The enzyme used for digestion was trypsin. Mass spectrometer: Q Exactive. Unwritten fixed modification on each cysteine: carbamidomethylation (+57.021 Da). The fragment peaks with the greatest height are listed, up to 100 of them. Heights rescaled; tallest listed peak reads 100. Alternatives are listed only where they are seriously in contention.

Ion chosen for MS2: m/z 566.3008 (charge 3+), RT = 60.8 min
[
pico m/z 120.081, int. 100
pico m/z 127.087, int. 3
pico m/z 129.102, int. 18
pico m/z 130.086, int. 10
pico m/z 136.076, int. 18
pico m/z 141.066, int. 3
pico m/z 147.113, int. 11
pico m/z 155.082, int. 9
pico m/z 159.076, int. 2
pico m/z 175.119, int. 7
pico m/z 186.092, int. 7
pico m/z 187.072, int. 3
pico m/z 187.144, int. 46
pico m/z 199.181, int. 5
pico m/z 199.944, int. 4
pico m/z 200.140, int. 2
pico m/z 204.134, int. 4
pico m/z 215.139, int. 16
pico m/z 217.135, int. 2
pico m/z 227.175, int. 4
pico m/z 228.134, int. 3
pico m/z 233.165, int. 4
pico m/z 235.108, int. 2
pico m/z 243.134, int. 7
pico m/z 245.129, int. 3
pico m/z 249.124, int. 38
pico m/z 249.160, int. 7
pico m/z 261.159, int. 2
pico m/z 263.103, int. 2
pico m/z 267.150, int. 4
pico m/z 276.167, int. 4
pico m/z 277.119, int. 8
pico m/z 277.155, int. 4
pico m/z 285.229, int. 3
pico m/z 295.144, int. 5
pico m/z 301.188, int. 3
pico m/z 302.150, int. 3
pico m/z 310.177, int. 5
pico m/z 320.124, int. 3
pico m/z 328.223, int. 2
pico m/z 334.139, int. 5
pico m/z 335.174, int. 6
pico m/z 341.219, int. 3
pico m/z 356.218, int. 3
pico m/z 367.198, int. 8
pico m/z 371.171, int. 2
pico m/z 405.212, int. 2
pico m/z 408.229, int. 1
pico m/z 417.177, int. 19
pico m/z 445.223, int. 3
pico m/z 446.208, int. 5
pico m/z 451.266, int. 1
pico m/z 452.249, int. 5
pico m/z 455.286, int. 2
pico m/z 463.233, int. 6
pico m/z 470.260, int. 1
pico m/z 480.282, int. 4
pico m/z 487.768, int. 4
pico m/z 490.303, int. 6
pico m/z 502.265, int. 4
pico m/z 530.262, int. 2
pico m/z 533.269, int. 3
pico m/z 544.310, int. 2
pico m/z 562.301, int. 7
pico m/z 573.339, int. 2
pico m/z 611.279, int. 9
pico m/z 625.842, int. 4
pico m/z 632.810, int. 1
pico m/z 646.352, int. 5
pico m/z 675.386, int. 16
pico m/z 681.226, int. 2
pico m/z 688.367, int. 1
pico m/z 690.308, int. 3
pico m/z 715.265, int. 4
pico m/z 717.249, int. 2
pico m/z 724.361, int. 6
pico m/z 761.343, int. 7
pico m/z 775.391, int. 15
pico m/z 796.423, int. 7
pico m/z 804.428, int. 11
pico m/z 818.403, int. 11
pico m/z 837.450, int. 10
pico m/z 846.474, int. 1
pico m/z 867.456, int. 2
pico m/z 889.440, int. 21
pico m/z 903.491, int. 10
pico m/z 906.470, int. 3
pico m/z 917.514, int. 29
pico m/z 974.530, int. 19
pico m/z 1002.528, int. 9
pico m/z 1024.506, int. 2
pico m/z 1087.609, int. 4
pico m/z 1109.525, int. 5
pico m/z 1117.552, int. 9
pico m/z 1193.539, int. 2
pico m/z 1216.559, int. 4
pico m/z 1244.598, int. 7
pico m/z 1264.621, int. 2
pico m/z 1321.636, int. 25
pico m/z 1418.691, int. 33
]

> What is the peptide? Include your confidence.
ADFIYLAKELQETR - high

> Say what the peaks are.
120.081 = imm(F), 136.076 = imm(Y), 159.076 = a2, 175.119 = y1, 187.072 = b2, 276.167 = y2, 334.139 = b3, 405.212 = y3, 452.249 = y7^2, 487.768 = y8^2, 533.269 = y4, 544.310 = y9^2, 625.842 = y10^2, 646.352 = y5, 775.391 = y6, 804.428 = y13-H2O^2, 903.491 = y7, 974.530 = y8, 1087.609 = y9
Further peaks fit a co-eluting peptide: TILELVQMGK [z=2] - 147.113 = y1, 204.134 = y2, 215.139 = b2, 328.223 = b3, 335.174 = y3, 463.233 = y4, 562.301 = y5, 675.386 = y6, 917.514 = y8